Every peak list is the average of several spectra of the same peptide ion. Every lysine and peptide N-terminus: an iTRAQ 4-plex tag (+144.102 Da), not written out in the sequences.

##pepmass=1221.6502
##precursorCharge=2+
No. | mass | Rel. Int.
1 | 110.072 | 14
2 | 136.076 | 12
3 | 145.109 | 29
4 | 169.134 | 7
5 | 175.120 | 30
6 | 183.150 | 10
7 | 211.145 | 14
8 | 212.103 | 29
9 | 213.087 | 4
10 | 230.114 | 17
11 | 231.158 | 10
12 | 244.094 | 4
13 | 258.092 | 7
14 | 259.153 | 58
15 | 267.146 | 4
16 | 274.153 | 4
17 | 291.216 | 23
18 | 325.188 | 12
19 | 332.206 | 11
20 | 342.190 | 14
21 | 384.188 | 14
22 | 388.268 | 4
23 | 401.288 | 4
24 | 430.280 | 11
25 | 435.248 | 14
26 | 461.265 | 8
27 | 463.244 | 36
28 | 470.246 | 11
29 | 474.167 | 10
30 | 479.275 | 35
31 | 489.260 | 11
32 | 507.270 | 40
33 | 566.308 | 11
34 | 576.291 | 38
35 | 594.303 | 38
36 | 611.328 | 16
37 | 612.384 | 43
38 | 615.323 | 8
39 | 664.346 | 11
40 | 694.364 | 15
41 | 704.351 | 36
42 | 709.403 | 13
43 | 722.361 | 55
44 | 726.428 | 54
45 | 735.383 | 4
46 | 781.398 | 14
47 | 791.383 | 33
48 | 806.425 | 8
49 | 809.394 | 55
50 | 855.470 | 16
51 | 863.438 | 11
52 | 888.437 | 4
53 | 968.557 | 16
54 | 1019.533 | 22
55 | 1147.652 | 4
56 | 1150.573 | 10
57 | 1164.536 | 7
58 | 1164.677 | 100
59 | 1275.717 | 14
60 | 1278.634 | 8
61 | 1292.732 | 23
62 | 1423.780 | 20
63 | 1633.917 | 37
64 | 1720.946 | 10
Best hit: NTFSQSPLMQPVLENPNLLR (0.99)
Modifications: only the fixed ones
Molecular formula: C105[13C]3H176N29[15N]O32S
Explained intensity: 80%
Residues the ladder does not order: T2-F3, P7-L8, P11-V12, P16-N17
Annotation:
* 145.11 = tag ion
* 175.12 = y1
* 183.15 = int PL-CO
* 211.15 = int PL
* 212.10 = int NP
* 231.16 = a1
* 244.09 = int EN
* 259.15 = b1
* 325.19 = int QPV
* 332.21 = a2
* 342.19 = b2-H2O
* 401.29 = y3
* 470.25 = int PLMQ
* 479.28 = a3
* 489.26 = b3-H2O
* 507.27 = b3
* 566.31 = a4
* 576.29 = b4-H2O
* 594.30 = b4
* 612.38 = y5
* 694.36 = a5
* 704.35 = b5-H2O
* 709.40 = y6-NH3
* 722.36 = b5
* 726.43 = y6
* 781.40 = a6
* 791.38 = b6-H2O
* 809.39 = b6
* 855.47 = y7
* 888.44 = b7-H2O
* 968.56 = y8
* 1019.53 = b8
* 1147.65 = y10-NH3
* 1150.57 = b9
* 1164.68 = y10
* 1275.72 = y11-NH3
* 1278.63 = b10
* 1292.73 = y11
* 1423.78 = y12
* 1633.92 = y14
* 1720.95 = y15

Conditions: organism=Plasmodium falciparum. These are HCD spectra.